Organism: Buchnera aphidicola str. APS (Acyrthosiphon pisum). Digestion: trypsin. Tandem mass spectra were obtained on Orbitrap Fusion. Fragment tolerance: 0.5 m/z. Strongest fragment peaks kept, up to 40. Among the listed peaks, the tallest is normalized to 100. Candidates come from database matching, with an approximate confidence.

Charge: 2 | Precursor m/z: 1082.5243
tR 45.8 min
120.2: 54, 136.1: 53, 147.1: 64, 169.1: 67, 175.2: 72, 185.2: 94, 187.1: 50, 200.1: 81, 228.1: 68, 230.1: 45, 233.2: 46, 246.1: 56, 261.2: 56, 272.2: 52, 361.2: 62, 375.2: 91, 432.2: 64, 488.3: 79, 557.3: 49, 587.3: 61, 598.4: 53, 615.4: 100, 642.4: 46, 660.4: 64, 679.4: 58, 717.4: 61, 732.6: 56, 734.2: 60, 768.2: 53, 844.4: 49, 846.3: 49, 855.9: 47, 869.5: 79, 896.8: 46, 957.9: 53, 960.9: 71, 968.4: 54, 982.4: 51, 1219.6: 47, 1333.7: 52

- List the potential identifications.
  IMPYNIVNSDNGDAWIDVK (99%)

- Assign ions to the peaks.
  imm Y 136.1; y1 147.1; y2 246.1; y3 361.2; y5 660.4; y7 846.3; y11 1219.6; y12 1333.7

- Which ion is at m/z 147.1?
  At m/z 147.1: y1, corresponding to the last residue (K), charge 1+.

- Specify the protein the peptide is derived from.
  Chaperone protein DnaK (dnaK, O32464), residues 88 to 106.